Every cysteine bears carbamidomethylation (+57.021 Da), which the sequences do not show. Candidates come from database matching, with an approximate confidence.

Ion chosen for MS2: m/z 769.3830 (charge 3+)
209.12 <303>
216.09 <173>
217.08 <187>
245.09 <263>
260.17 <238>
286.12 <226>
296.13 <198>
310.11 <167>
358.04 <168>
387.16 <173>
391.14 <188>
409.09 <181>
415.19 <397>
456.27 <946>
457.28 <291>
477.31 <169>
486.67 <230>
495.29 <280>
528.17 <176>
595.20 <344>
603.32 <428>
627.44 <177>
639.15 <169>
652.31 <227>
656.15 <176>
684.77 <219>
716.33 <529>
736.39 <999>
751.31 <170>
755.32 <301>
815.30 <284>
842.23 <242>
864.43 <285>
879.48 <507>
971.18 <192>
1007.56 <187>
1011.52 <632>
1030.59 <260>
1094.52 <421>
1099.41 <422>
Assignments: 260.17 [y2 +IK], 456.27 [y4 +PV], 603.32 [y5 +M[+15.9949]], 716.33 [y6 +L], 879.48 [y7 +Y], 1007.56 [y8 +Q], 1094.52 [y9 +S], 209.12 [b2 +AH], 296.13 [b3 +S], 409.09 [b4 +L], 595.20 [b5 +W], 755.32 [b6 +C], 842.23 [b7 +S], 486.67 [b8^2 +E], 1099.41 [b9 +Q], 391.14 [b4-18], 457.28 [y4 13C]
Match: AHSLWCSEQLSQYLM[+15.9949]PVIK - very high, 99%
Molecular formula: C103H160N26O30S2 | Share of listed intensity explained: 49% | Bond coverage: 15 of 18 | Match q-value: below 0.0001 | Protein's organism: Bacillus subtilis | Observed mass: 2305.127 Da | Order not fixed by the main ion series: A1-H2, P16-V17, I18-K19

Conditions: The sample was obtained from Bacillus subtilis subsp. subtilis NCIB 3610 = ATCC 6051 = DSM 10. Sample conditions: strain: NCIB 3610; material: pellicle biofilm cells; time: 28 h. The proteins were cleaved with trypsin. Method used for fragmentation: HCD. Low-resolution MS/MS; allow 0.5 m/z on fragment masses.